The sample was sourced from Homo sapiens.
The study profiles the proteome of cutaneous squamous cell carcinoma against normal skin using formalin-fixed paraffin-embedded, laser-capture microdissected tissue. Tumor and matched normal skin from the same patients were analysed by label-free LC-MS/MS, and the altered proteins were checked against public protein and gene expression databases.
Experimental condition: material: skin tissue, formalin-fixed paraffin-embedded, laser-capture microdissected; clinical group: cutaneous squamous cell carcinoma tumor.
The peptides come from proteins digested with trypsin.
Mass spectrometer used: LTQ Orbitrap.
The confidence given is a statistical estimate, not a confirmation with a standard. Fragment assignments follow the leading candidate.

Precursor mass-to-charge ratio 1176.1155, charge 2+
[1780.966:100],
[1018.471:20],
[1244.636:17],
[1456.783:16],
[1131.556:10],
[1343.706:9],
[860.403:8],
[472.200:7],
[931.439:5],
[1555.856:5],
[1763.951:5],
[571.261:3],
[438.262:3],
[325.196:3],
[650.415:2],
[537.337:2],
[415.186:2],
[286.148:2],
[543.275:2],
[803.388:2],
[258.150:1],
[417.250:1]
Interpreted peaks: 472.200: b4 | 537.337: internal-PQVLV | 543.275: a5 | 571.261: b5 | 650.415: internal-PQVLVL | 803.388: y7 | 860.403: y8 | 931.439: y9 | 1018.471: y10 | 1131.556: y11 | 1244.636: y12 | 1343.706: y13 | 1456.783: y14 | 1555.856: y15 | 1763.951: y17-17 | 1780.966: y17
Peptide matches:
1. [+57.0215]-VEEGVPQVLVLISAGPSSDEIR: 0.60
2. VEE[+57.0215]GVPQVLVLISAGPSSDEIR: 0.05
3. VE[+57.0215]EGVPQVLVLISAGPSSDEIR: 0.05
Localization is not certain.
Measured neutral mass: 2350.216 Da